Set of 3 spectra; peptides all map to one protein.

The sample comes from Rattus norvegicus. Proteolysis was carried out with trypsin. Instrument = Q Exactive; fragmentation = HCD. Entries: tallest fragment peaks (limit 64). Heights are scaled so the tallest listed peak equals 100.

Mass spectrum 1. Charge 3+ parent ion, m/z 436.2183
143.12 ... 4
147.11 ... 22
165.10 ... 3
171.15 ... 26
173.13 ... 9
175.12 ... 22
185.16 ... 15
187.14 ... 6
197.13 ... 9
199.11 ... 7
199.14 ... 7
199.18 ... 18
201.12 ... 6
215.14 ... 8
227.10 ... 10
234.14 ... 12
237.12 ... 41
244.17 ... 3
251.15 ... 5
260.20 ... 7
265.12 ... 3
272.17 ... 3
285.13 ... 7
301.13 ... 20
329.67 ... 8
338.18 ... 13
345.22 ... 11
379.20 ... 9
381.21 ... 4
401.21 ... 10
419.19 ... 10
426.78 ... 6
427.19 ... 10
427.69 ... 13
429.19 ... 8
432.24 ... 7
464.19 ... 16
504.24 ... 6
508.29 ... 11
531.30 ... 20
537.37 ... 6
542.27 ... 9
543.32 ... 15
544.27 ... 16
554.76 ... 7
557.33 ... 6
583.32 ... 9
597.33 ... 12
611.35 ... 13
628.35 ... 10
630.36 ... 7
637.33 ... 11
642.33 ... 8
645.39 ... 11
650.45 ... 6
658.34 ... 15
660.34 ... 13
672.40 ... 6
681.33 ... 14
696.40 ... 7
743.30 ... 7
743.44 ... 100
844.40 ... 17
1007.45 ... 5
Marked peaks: {"147.11": "y1", "171.15": "a2", "199.14": "b2", "234.14": "y2", "381.21": "y3", "504.24": "y7 2+", "544.27": "y4", "554.76": "y8 2+", "681.33": "y5", "844.40": "y6", "1007.45": "y7"}
Best match: VVTYYHYFSK
P(correct): 90%

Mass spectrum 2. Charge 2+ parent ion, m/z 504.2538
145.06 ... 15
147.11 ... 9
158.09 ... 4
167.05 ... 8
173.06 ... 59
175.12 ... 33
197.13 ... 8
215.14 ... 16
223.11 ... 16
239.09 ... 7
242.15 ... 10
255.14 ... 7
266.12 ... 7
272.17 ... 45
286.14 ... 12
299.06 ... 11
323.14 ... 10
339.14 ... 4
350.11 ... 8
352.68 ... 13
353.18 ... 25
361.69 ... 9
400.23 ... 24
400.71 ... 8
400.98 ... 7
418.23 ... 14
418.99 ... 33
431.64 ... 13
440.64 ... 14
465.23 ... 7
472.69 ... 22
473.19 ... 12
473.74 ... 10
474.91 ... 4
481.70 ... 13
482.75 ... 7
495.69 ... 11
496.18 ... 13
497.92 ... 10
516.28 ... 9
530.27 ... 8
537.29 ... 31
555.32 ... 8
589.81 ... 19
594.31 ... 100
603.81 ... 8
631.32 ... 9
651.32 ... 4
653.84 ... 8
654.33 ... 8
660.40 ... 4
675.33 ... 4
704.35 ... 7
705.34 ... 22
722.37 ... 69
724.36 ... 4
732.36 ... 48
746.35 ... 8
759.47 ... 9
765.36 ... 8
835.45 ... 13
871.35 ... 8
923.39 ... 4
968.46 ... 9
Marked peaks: {"145.06": "a1", "158.09": "y1-NH3", "173.06": "b1", "175.12": "y1", "242.15": "IQ internal", "255.14": "y2-NH3", "266.12": "HQ internal", "272.17": "y2", "286.14": "b2", "323.14": "QGH internal", "353.18": "y6-NH3 2+", "361.69": "y6 2+", "400.23": "y3", "418.23": "y7 2+", "537.29": "y4", "594.31": "y5", "705.34": "y6-NH3", "722.37": "y6", "835.45": "y7"}
Best match: (+43.01)-EIQGHQPR
P(correct): 90%

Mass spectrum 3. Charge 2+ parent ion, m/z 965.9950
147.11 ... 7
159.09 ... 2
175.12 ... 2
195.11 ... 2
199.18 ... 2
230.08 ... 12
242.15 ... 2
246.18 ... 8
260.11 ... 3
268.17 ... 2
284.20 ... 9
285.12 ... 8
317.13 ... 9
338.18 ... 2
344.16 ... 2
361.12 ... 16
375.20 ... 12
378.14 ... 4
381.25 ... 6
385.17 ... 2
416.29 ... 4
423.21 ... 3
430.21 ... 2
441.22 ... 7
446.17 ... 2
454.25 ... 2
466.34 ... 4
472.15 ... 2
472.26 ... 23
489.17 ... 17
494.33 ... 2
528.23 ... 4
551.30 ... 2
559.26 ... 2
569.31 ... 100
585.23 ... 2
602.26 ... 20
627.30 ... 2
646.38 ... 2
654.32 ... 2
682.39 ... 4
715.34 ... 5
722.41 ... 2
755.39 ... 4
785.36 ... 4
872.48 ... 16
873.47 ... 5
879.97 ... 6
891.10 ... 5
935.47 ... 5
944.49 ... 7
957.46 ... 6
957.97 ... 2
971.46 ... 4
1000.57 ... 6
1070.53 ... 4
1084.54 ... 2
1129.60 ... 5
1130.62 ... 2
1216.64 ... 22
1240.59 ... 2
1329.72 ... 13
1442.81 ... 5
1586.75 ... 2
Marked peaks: {"147.11": "y1", "230.08": "b2", "246.18": "y2", "317.13": "GMQ internal", "361.12": "b3", "416.29": "y4", "430.21": "GMQL internal", "472.15": "b4-NH3", "489.17": "b4", "528.23": "PETEA internal", "602.26": "b5", "627.30": "PETEAV internal", "646.38": "y6", "715.34": "b6", "879.97": "y16 2+", "1000.57": "y9", "1129.60": "y10", "1216.64": "y11", "1329.72": "y12", "1442.81": "y13"}
Best match: (+43.01)-EGMQLISEKPETEAVVK
P(correct): 90%

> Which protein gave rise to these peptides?
Spectrin beta chain (Sptbn1, A6JQC5).